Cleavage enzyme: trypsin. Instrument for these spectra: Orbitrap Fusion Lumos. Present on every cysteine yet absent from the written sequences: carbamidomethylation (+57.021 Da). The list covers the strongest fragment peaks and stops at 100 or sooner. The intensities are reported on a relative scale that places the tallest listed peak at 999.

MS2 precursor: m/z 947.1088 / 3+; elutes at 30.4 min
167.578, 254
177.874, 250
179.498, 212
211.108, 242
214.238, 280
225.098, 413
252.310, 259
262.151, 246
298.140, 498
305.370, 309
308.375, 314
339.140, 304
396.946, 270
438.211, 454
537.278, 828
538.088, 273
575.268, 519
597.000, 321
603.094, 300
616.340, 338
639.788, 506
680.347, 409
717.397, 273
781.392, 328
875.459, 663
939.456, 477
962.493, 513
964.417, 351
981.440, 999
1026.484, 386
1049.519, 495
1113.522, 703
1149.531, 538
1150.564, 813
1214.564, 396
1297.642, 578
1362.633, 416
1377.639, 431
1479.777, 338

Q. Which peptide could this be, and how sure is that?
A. SHNVVSNENPAEVTFTSSGTTGM[Oxidation]ITSR (firm, 99%)

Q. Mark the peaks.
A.
225.098 → b2
262.151 → y2
298.140 → internal-PAE
339.140 → b3
438.211 → b4
537.278 → b5
575.268 → b11²⁺
616.340 → y6-CH4SO
639.788 → b12²⁺
680.347 → y6
781.392 → y7
875.459 → y9-CH4SO
939.456 → y9
962.493 → y10-CH4SO
964.417 → b9-NH3
981.440 → b9
1026.484 → y10
1049.519 → y11-CH4SO
1113.522 → y11
1149.531 → b11
1150.564 → y12-CH4SO
1214.564 → y12
1297.642 → y13-CH4SO
1377.639 → b13

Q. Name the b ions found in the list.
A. b2, b3, b4, b5, b9, b11, b12 and b13.

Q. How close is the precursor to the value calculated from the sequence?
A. The calculated m/z equals 947.1103; accordingly, the error equals -1.6 ppm.